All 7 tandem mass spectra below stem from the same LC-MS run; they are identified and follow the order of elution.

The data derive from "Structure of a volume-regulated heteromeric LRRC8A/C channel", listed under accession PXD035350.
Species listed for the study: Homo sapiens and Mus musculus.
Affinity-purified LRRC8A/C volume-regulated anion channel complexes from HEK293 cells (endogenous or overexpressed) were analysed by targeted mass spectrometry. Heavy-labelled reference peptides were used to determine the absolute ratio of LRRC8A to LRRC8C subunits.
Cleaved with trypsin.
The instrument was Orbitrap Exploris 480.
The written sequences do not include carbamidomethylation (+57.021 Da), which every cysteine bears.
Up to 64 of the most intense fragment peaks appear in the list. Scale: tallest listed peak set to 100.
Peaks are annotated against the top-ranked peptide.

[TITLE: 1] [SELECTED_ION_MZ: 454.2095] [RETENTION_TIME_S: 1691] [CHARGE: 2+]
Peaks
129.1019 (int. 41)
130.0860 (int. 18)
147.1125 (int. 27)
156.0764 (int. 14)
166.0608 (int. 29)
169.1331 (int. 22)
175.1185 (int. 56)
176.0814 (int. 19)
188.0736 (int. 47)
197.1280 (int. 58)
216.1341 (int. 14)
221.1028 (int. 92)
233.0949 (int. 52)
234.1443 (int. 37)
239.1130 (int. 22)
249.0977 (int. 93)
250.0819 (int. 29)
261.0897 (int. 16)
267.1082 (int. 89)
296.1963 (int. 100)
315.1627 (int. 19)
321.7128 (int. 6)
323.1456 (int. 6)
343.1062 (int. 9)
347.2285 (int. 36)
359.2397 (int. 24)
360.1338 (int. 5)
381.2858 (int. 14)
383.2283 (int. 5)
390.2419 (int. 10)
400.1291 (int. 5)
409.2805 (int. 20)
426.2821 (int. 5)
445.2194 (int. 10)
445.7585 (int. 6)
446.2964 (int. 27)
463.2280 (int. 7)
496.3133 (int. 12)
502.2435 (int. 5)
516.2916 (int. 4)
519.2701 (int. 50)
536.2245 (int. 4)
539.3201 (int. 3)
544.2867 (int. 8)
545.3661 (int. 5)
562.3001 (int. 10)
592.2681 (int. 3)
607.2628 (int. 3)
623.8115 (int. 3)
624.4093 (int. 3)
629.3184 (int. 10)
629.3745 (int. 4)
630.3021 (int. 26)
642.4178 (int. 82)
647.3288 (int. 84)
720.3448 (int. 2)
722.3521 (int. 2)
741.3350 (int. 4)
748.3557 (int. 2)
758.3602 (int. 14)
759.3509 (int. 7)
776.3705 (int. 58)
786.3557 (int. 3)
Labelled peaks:
y1+ 175.12
a2+ 233.09
b2+ 261.09
y3+ 359.24
internal QCA 360.13
y4-NH3+ 502.24
y4+ 519.27
y5-NH3+ 630.30
y5+ 647.33
y6-H2O+ 758.36
y6-NH3+ 759.35
y6+ 776.37
Plausible peptides:
1) MEQCAIR | 99%

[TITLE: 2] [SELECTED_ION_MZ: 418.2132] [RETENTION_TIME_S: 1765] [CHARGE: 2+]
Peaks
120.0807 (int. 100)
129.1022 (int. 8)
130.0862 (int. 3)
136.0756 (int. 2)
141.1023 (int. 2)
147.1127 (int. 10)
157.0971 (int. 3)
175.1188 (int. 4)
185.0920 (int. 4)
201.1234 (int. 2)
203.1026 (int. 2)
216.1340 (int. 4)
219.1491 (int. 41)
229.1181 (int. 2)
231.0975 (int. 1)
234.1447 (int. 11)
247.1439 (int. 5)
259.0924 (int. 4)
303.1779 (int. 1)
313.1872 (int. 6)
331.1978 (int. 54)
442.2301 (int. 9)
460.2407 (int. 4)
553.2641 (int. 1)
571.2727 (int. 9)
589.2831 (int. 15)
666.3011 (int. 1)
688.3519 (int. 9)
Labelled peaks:
immonium F 120.08
y1-H2O+ 129.10
y1-NH3+ 130.09
y1+ 147.11
internal PS-CO 157.10
internal PS 185.09
internal VE-CO 201.12
y2-H2O+ 216.13
a2+ 219.15
internal VE 229.12
internal EE-CO 231.10
y2+ 234.14
b2+ 247.14
internal EE 259.09
y3-H2O+ 313.19
y3+ 331.20
y4-H2O+ 442.23
y4+ 460.24
y5-H2O+ 571.27
y5+ 589.28
y6+ 688.35
Plausible peptides:
1) FVEEPSK | 99%

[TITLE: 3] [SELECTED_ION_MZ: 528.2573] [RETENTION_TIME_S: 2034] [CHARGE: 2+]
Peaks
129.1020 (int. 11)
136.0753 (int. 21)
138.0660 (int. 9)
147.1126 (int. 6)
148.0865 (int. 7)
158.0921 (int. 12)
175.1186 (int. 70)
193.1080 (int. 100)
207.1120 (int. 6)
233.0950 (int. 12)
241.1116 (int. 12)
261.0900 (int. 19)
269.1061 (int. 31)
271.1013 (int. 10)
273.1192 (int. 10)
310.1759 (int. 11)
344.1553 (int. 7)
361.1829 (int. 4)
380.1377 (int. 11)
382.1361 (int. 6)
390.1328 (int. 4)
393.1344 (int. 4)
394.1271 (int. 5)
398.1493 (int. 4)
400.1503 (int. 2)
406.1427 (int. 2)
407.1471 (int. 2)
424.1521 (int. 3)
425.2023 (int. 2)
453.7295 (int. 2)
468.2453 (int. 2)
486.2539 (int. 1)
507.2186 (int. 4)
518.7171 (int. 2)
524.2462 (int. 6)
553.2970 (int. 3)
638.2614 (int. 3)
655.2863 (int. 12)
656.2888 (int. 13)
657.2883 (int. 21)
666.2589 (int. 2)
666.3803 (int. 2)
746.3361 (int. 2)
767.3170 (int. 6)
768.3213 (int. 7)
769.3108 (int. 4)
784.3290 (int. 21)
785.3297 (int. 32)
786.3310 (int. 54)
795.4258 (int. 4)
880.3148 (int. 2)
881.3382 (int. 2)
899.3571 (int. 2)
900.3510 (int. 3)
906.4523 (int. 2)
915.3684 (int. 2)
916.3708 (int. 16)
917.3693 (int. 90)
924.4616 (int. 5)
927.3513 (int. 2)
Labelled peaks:
y1-H2O+ 129.10
immonium Y 136.08
y1+ 147.11
a2+ 233.10
b2+ 261.09
y2+ 310.18
b3+ 390.13
y3+ 425.20
y7-H2O++ 453.73
y4+ 553.30
y5+ 666.38
b6+ 746.34
y6+ 795.43
y7-H2O+ 906.45
y7+ 924.46
Plausible peptides:
1) MEEIKDYK | 90%

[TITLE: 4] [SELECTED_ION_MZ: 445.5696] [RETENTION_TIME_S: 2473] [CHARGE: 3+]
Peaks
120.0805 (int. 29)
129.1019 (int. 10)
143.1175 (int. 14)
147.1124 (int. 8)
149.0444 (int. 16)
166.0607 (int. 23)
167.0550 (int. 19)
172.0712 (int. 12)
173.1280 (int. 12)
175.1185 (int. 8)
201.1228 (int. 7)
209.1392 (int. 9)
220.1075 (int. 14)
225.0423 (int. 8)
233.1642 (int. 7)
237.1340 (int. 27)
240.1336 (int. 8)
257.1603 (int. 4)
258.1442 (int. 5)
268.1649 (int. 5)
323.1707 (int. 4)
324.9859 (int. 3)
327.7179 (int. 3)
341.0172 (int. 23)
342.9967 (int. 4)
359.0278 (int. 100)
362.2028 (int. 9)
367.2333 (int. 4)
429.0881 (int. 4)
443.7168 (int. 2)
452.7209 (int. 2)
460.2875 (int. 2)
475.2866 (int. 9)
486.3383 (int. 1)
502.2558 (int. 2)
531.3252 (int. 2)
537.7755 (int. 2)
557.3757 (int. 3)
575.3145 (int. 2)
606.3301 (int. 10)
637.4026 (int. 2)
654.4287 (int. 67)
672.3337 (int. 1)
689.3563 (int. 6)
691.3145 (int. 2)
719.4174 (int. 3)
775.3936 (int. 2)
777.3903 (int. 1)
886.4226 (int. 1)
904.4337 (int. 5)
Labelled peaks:
immonium F 120.08
y1-H2O+ 129.10
y1+ 147.11
a2+ 233.16
y2-H2O+ 257.16
y2-NH3+ 258.14
y7-H2O++ 443.72
y7++ 452.72
y8++ 502.26
y4+ 531.33
y9++ 537.78
b6+ 689.36
y6+ 775.39
y7-H2O+ 886.42
y7+ 904.43
Plausible peptides:
1) FLAVEEDKQQK | 90%

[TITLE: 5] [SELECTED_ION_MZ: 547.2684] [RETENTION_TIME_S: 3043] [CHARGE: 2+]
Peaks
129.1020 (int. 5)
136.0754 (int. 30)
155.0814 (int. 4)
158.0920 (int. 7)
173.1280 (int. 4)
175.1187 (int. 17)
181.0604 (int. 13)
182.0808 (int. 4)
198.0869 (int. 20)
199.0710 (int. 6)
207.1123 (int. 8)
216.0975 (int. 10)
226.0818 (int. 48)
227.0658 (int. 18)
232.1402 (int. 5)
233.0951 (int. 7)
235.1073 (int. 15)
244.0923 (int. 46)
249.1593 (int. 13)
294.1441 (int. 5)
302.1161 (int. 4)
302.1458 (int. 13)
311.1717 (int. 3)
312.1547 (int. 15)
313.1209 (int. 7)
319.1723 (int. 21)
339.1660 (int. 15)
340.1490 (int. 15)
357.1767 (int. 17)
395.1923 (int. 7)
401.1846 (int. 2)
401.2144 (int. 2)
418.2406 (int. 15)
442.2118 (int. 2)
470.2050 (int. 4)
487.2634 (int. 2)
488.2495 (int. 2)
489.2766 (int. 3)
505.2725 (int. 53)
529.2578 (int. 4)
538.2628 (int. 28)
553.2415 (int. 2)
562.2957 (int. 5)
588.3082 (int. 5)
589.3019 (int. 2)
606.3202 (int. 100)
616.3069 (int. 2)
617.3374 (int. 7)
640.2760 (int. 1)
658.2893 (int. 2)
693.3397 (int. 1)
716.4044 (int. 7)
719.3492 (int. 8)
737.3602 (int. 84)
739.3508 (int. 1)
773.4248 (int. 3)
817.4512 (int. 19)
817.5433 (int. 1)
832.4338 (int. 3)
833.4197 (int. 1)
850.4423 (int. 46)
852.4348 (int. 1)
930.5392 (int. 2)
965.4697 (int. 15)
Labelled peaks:
y1-NH3+ 158.09
y1+ 175.12
a2+ 216.10
b2-H2O+ 226.08
b2-NH3+ 227.07
y2+ 232.14
internal MT 233.10
b2+ 244.09
y3-NH3+ 302.15
y3+ 319.17
b3-H2O+ 339.17
b3-NH3+ 340.15
b3+ 357.18
y4-NH3+ 401.21
y4+ 418.24
b4-H2O+ 470.21
y5-H2O+ 487.26
y5-NH3+ 488.25
y5+ 505.27
parent-H2O++ 538.26
y6-H2O+ 588.31
y6+ 606.32
b6-H2O+ 658.29
y7-H2O+ 719.35
y7+ 737.36
y8-H2O+ 832.43
y8-NH3+ 833.42
y8+ 850.44
y9+ 965.47
Plausible peptides:
1) QDIMTSVSGR | 99%

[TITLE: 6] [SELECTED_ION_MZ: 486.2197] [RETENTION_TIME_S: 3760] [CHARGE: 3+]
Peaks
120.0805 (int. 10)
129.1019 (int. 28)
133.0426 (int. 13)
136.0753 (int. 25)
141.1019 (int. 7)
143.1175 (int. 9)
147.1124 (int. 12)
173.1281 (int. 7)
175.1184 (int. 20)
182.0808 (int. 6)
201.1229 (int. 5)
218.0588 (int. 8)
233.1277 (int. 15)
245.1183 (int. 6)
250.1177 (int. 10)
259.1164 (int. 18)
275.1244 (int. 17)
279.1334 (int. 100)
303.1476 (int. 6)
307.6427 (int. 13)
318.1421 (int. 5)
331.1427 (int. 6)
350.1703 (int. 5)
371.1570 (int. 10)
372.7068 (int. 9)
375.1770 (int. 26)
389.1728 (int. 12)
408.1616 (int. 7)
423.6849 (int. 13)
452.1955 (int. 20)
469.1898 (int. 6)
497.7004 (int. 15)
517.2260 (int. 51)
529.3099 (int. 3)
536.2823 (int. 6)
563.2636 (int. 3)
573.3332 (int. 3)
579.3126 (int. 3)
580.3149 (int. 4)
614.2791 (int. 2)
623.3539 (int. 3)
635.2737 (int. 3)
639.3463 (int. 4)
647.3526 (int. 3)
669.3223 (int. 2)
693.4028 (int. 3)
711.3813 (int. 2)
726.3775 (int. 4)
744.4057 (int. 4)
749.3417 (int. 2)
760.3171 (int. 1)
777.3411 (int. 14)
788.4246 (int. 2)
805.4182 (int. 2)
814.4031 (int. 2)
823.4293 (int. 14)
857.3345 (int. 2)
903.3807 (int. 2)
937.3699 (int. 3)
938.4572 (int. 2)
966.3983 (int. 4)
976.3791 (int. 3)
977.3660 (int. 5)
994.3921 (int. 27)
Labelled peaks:
immonium C(cam) 133.04
immonium Y 136.08
y1+ 182.08
internal CG 218.06
b4++ 259.12
b2+ 275.12
y2+ 279.13
b5++ 307.64
internal CGI 331.14
y3+ 350.17
b3-H2O+ 371.16
b7++ 469.19
b8++ 497.70
b4+ 517.23
b5+ 614.28
a6+ 749.34
b6-NH3+ 760.32
b6+ 777.34
b7+ 937.37
a8+ 966.40
b8-H2O+ 976.38
b8-NH3+ 977.37
b8+ 994.39
Plausible peptides:
1) HHNQPYCGIAPY | 99%

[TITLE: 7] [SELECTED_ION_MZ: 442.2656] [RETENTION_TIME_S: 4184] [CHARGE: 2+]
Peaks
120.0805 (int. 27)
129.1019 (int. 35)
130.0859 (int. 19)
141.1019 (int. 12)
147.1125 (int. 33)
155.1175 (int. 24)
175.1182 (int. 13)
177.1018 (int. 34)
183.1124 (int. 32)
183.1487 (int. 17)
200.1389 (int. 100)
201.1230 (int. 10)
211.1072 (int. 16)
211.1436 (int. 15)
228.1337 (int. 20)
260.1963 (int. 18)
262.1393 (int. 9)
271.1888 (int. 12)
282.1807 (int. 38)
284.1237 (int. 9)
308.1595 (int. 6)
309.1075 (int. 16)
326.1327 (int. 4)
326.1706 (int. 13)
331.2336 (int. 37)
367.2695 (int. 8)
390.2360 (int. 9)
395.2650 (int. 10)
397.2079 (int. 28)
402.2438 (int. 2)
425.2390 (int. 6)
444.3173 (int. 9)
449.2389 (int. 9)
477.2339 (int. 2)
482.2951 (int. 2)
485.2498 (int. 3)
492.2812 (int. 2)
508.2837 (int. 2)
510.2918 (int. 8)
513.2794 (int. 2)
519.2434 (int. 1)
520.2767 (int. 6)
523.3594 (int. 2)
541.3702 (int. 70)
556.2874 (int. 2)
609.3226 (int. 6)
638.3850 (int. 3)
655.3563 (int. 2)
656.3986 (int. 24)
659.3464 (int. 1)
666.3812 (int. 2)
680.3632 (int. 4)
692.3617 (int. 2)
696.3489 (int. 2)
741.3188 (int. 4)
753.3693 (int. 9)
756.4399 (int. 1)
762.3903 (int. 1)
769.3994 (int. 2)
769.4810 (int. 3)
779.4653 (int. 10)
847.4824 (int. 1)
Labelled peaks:
y1-H2O+ 129.10
y1-NH3+ 130.09
y1+ 147.11
internal PI-CO 183.15
a2+ 200.14
b2-NH3+ 211.11
internal PI 211.14
b2+ 228.13
y2+ 260.20
y5++ 271.19
internal PIA 282.18
b3-NH3+ 326.13
internal LDP 326.17
y3+ 331.23
internal PIAL 395.27
internal DPIA 397.21
y4+ 444.32
y5+ 541.37
y6-H2O+ 638.39
y6+ 656.40
y7+ 769.48
Plausible peptides:
1) NLDPIALK | 99%